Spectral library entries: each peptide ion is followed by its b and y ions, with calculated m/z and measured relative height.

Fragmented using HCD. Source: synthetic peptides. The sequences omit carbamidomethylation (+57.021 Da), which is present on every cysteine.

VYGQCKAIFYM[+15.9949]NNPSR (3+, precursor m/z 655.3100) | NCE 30
175.1190 : 8 y1
262.1510 : 2 y2
263.1390 : 28 b2
320.1605 : 3 b3
359.2037 : 46 y3
367.6661 : 5 y6++
404.1945 : 2 b7++
448.2191 : 2 b4
449.1978 : 10 y7++
473.2467 : 21 y4
522.7320 : 5 y8++
587.2896 : 49 y5
608.2497 : 2 b5
615.8024 : 2 b10++
678.8401 : 5 y11++
734.3250 : 34 y6
736.3447 : 3 b6
758.8554 : 16 y12++
807.3818 : 22 b7
851.3954 : 100 y14++
851.8895 : 78 b14++
897.3883 : 33 y7
920.4658 : 20 b8
932.9271 : 30 y15++
1044.4568 : 38 y8
1067.5343 : 13 b9
1157.5408 : 13 y9
1228.5779 : 16 y10
1230.5975 : 5 b10

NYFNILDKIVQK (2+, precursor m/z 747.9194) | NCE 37
147.1128 : 75 y1
275.1714 : 24 y2
278.1135 : 100 b2
374.2398 : 52 y3
425.1819 : 90 b3
487.3239 : 27 y4
535.8320 : 8 y9++
539.2249 : 22 b4
615.4188 : 25 y5
652.3090 : 24 b5
730.4457 : 49 y6
843.5298 : 60 y7
956.6139 : 20 y8
1070.6569 : 24 y9
1121.5990 : 12 b9
1217.7252 : 22 y10

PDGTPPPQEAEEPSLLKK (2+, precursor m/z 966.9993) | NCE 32
147.1128 : 3 y1
213.0870 : 5 b2
270.1085 : 7 b3
275.2078 : 8 y2
371.1561 : 10 b4
388.2918 : 4 y3
468.2089 : 5 b5
565.2617 : 1 b6
684.8721 : 17 y12++
685.4607 : 12 y6
733.3985 : 46 y13++
781.9249 : 100 y14++
814.5033 : 4 y7
943.5459 : 1 y8
1014.5830 : 6 y9
1143.6256 : 5 y10
1248.5378 : 3 b12
1271.6842 : 1 y11
1368.7369 : 21 y12
1465.7897 : 23 y13
1562.8424 : 21 y14

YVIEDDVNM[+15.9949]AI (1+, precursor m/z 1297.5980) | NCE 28
263.1390 : 41 b2
350.1744 : 18 y3
376.2231 : 21 b3
464.2173 : 63 y4
505.2657 : 19 b4
563.2858 : 9 y5
620.2926 : 27 b5
735.3196 : 100 b6
793.3397 : 5 y7
834.3880 : 56 b7
922.3823 : 13 y8
948.4309 : 38 b8
1035.4663 : 18 y9
1095.4663 : 69 b9
1166.5034 : 22 b10

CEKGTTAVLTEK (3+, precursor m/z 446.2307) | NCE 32
147.1128 : 77 y1
276.1554 : 36 y2
290.0805 : 7 b2
377.2031 : 86 y3
475.1969 : 5 b4
490.2871 : 100 y4
576.2446 : 7 b5
589.3555 : 49 y5
660.3926 : 25 y6
677.2923 : 16 b6
748.3294 : 33 b7
847.3978 : 12 b8

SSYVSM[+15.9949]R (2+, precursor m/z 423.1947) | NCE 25
175.0713 : 36 b2
175.1190 : 10 y1
336.1627 : 34 y5++
338.1347 : 23 b3
379.6787 : 7 y6++
409.1864 : 96 y3
508.2548 : 100 y4
671.3181 : 89 y5

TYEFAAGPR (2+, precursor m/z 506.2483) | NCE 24
175.1190 : 6 y1
236.1373 : 1 y5++
265.1183 : 65 b2
272.1717 : 7 y2
329.1932 : 22 y3
374.1928 : 1 y7++
394.1609 : 28 b3
400.2303 : 25 y4
455.7245 : 9 y8++
471.2674 : 29 y5
541.2293 : 4 b4
612.2664 : 2 b5
618.3358 : 55 y6
747.3784 : 100 y7
910.4418 : 3 y8